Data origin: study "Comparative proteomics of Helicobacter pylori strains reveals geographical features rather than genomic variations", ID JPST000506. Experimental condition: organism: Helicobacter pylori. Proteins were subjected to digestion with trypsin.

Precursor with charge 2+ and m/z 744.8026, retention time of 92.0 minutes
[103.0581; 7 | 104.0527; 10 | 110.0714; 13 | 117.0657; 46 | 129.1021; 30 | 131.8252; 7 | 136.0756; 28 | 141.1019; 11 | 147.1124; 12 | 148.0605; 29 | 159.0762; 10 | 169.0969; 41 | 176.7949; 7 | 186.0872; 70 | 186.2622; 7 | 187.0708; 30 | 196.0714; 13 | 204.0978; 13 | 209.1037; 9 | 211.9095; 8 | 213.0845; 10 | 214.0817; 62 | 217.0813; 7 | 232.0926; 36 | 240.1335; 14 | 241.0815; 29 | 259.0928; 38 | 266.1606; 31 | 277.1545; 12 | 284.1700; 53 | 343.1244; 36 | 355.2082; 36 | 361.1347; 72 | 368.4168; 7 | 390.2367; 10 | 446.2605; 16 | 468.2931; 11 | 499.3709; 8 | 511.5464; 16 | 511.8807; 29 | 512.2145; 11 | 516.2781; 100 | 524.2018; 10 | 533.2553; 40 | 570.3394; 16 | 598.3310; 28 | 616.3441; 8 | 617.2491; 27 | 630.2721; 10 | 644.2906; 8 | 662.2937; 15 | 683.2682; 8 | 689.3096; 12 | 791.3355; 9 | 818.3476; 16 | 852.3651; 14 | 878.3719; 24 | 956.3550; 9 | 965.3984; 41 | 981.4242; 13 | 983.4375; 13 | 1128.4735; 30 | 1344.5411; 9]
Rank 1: [+57.0215]-SSEYSSEEKQEE
Estimated confidence: very likely
Formula: C59H89N15O30; Precursor mass error: +0.4 ppm; Explained intensity: 39%; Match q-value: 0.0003; From protein: Acyl-[acyl-carrier-protein]--UDP-N-acetylglucosamine O-acyltransferase (lpxA, O25927); Species: Helicobacter pylori; Precursor neutral mass: 1487.591 Da
Annotated peaks:
mz,ion
361.1347,b3+
214.0817,b2-H2O+
117.0657,a1+
965.3984,y8+
533.2553,y4+
259.0928,y2-H2O+
232.0926,b2+
343.1244,b3-H2O+
1128.4735,y9+
148.0605,y1+
136.0756,imm. Y
878.3719,y7+
662.2937,y5+
204.0978,a2+
524.2018,b4+
791.3355,y6+
1344.5411,y11+
956.3550,b8+
644.2906,y5-H2O+